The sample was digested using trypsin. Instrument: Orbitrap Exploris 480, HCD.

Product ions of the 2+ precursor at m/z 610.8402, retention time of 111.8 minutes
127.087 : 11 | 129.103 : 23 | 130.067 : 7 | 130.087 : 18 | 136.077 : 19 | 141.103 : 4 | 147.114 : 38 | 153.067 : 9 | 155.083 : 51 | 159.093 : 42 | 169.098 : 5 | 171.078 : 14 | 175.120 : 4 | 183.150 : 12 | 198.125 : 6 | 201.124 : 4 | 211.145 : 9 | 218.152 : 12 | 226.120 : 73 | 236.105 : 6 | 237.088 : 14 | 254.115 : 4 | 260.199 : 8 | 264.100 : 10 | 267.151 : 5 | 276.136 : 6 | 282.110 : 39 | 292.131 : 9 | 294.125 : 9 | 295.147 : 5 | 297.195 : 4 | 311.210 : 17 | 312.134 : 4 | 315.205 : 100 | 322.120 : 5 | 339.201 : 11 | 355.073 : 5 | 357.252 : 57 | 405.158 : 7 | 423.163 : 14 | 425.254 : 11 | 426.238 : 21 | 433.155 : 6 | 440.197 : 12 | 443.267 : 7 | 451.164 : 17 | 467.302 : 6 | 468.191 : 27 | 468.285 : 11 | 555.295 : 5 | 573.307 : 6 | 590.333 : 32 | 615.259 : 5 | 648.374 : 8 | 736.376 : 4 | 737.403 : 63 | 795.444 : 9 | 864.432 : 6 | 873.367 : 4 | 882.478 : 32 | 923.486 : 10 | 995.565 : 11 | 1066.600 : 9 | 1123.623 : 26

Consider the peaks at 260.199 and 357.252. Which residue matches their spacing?
The peaks are 97.053 apart, matching proline (P) with residue mass 97.053.

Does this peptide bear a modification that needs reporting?
No, none.

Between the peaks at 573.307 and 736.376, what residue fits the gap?
The gap comes to 163.069. The residue that fits is tyrosine (Y), residue mass 163.063.

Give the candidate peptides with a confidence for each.
PGALSFYQPLK
Match probability: 99%

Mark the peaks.
b3 (226.120) | y3 (357.252) | b2 (155.083) | y1 (147.114) | y7 (882.478) | y10 (1123.623) | y1-18 (129.103) | b5 (426.238) | Y immonium (136.077) | y1-17 (130.087) | a4 (311.210) | int. PL-28 (183.150) | y4-17 (468.285) | a2 (127.087) | y8 (995.565) | b4 (339.201) | int. PL (211.145) | y9 (1066.600) | y6 (795.444) | int. YQ (292.131) | y2 (260.199) | y5 (648.374) | a3 (198.125) | b6 (573.307) | b8 (864.432) | y4-18 (467.302) | b6-18 (555.295) | b7 (736.376) | int. LS (201.124)

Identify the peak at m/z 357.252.
The peak at m/z 357.252 comes from y3, that is, the last 3 residues (PLK), charge 1+.

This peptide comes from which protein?
Vitellogenin (VG, Q27309), residues 1423 to 1433; the same sequence is also encoded elsewhere (other genes: 1).